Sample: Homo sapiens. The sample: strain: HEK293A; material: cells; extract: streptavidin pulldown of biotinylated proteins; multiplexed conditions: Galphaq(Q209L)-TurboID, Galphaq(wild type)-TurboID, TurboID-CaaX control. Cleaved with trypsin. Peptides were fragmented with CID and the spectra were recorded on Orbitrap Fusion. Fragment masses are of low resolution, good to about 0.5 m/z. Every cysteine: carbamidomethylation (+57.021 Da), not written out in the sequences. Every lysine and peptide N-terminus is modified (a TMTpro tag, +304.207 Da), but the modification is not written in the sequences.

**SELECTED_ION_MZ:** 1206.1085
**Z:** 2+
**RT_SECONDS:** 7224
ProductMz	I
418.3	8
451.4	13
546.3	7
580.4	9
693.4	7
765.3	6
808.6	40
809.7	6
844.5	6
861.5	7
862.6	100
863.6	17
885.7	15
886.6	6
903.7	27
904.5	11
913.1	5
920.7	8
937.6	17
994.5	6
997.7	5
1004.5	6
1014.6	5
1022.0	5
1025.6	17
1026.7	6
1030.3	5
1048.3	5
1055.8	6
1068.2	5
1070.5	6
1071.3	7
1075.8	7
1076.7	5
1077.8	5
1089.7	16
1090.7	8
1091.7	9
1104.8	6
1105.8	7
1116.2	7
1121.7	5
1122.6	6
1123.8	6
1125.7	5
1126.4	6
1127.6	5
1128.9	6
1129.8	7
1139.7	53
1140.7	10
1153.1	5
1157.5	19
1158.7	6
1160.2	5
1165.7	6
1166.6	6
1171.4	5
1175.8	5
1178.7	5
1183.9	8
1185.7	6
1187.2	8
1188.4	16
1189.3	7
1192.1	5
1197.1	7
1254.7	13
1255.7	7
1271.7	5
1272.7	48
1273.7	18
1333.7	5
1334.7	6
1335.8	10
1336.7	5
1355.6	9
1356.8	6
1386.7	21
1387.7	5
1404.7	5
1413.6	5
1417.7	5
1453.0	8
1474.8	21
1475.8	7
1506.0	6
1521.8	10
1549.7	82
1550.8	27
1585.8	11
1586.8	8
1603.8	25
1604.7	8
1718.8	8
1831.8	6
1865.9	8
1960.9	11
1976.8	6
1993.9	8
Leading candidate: IQFDEGYDNYPGQEK, probability 99%
Modified residues: only the fixed ones
Mass error: +3.6 ppm
Explained intensity: 61%
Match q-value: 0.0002
Neutral mass: 2410.202 Da
Residues the ladder does not order: P11-Q13
Marked peaks:
m/z 418.3: b1+
m/z 451.4: y1+
m/z 546.3: b2+
m/z 580.4: y2+
m/z 693.4: b3+
m/z 808.6: b4+
m/z 809.7: b4+ iso1
m/z 844.5: y5-H2O+
m/z 862.6: y5+
m/z 863.6: y5+ iso1
m/z 937.6: b5+
m/z 994.5: b6+
m/z 1025.6: y6+
m/z 1026.7: y6+ iso1
m/z 1121.7: y7-H2O+
m/z 1122.6: y7-NH3+
m/z 1139.7: y7+
m/z 1157.5: b7+
m/z 1158.7: b7+ iso1
m/z 1254.7: y8+
m/z 1272.7: b8+
m/z 1273.7: b8+ iso1
m/z 1386.7: b9+
m/z 1387.7: b9+ iso1
m/z 1417.7: y9+
m/z 1474.8: y10+
m/z 1475.8: y10+ iso1
m/z 1521.8: a10+
m/z 1549.7: b10+
m/z 1550.8: b10+ iso1
m/z 1585.8: y11-H2O+
m/z 1603.8: y11+
m/z 1604.7: y11+ iso1
m/z 1718.8: y12+
m/z 1831.8: b13+
m/z 1865.9: y13+
m/z 1960.9: b14+
m/z 1993.9: y14+